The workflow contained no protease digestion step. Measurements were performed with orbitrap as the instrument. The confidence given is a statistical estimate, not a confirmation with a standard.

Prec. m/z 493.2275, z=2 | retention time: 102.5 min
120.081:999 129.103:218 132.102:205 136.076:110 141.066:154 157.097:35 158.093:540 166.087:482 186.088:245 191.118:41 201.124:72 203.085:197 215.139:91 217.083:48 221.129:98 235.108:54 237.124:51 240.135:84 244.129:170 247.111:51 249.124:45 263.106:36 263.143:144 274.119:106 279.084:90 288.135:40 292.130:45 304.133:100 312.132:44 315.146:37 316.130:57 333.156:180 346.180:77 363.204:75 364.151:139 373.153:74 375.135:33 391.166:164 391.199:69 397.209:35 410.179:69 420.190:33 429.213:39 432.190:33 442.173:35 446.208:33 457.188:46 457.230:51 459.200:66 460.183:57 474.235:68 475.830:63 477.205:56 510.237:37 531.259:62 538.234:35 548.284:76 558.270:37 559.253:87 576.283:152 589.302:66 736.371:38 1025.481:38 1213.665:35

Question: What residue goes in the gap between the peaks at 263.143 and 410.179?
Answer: They sit 147.036 apart, and that matches methionine (M) with oxidation (residue mass 147.035).

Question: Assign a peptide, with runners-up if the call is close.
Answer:
#1 NAFSGVM[+15.9949]ML (near certain)

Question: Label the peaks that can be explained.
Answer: 120.081 imm(F); 129.103 GV-CO internal; 132.102 y1; 157.097 GV internal; 158.093 a2; 186.088 b2; 235.108 FS internal; 244.129 SGV internal; 247.111 VM[+15.9949] internal; 263.143 y2; 274.119 FSG-H2O internal; 279.084 M[+15.9949]M internal; 292.130 FSG internal; 304.133 GVM[+15.9949] internal; 315.146 b3-H2O; 316.130 b3-NH3; 333.156 b3; 346.180 y3-CH4SO; 391.166 SGVM[+15.9949] internal; 391.199 FSGV internal; 410.179 y3; 420.190 b4; 459.200 b5-H2O; 460.183 b5-NH3; 548.284 a6; 558.270 b6-H2O; 559.253 b6-NH3; 576.283 b6; 589.302 y6-CH4SO; 736.371 y7-CH4SO

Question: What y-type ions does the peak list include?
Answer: y1, y2 and y3.

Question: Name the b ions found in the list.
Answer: b2, b3, b4 and b6.

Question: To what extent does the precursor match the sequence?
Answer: Calculation gives m/z 493.2277, hence an error of -0.4 ppm.